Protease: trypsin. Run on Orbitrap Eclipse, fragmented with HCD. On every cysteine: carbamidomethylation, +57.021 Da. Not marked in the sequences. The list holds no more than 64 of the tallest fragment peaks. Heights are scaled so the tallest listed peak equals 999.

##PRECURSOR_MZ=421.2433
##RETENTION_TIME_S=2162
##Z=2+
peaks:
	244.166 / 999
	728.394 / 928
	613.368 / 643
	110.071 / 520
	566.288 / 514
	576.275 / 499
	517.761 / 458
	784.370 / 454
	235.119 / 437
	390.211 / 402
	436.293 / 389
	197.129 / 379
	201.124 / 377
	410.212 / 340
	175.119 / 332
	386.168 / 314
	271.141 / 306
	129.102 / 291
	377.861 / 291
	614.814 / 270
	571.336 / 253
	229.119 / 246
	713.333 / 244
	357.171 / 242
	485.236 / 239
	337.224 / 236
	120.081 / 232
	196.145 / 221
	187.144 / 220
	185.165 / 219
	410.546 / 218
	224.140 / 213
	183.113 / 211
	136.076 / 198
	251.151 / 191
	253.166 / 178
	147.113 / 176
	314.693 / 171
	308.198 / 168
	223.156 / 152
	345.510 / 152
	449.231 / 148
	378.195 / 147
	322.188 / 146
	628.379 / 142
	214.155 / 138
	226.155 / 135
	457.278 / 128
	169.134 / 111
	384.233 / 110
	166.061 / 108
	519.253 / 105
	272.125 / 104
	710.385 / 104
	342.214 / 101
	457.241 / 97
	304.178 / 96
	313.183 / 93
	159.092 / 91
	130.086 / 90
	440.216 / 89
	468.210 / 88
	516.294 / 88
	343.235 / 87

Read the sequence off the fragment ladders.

The precursor, m/z 421.2433 with charge state 2+, has neutral mass 840.472 Da.

The y ladder begins at 19.018 (water plus a proton) and is read from the C-terminus:
y1 147.113: +128.095 = K
y2 244.166: +97.053 = P
y3 343.235: +99.069 = V
y4 457.278: +114.043 = N
y(n) 613.368: +156.090 = perhaps R, or G + V (order unknown)
y(n) 728.394: +115.026 = D
Intact peptide (MH+) less the final y ion: 113.09 = L/I

Together the steps give LD<156.090>NVPK, with each open stretch written as its mass. Mass does not tell L from I, so L stands for either.

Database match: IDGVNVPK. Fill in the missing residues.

Gap 156.090 -> GV (156.090)
Peptide mass: 840.471 Da (calculated).

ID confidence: 0.99
Peak annotations: 129.102 y1-H2O | 130.086 y1-NH3 | 147.113 y1 | 201.124 a2 | 226.155 y2-H2O | 229.119 b2 | 244.166 y2 | 271.141 int. GVN | 272.125 int. DGV | 343.235 y3 | 386.168 int. DGVN | 457.278 y4 | 613.368 y6 | 710.385 y7-H2O | 728.394 y7
Looks chimeric with: QLIVPPHLAHGESGAR/4 at m/z 421.24, with 175.119 y1 | 390.211 y4 | 519.253 y5 | 576.275 y6 | 713.333 y7 | 784.370 y8